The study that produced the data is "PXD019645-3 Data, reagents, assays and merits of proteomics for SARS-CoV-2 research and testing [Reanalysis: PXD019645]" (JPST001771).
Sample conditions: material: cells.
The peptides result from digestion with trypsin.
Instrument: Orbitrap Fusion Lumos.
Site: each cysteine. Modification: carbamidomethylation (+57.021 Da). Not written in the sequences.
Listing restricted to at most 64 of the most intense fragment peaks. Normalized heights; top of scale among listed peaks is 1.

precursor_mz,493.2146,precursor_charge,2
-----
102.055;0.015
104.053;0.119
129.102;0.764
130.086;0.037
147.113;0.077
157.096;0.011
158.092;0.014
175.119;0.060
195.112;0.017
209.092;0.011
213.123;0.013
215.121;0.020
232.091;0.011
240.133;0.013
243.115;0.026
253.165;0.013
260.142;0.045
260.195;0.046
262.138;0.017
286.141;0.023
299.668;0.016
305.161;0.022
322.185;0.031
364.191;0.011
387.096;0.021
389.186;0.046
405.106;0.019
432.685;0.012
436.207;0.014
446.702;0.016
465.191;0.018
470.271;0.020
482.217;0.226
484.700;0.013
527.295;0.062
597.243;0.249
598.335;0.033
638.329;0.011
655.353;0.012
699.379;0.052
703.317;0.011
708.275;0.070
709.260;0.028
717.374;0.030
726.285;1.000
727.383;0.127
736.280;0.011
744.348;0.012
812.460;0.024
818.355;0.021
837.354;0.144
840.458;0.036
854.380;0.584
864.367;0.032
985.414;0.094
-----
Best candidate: MKEDCFR
Posterior probability: 99%
Other contenders: none
PTMs: only the fixed ones; Theoretical neutral mass: 984.4157 Da; Mass error: -1.1 ppm; Explained intensity: 63%; Cleavages seen: 6 of 6
Peak assignments:
102.055	immonium E
104.053	immonium M
158.092	y1-NH3
175.119	y1
243.115	b2-NH3
260.142	b2
305.161	y2-NH3
322.185	y2
387.096	internal EDC-H2O
389.186	b3
405.106	internal EDC
465.191	y3-NH3
482.217	y3
484.700	precursor-NH3++
597.243	y4
708.275	y5-H2O
709.260	y5-NH3
726.285	y5
837.354	y6-NH3
854.380	y6
985.414	precursor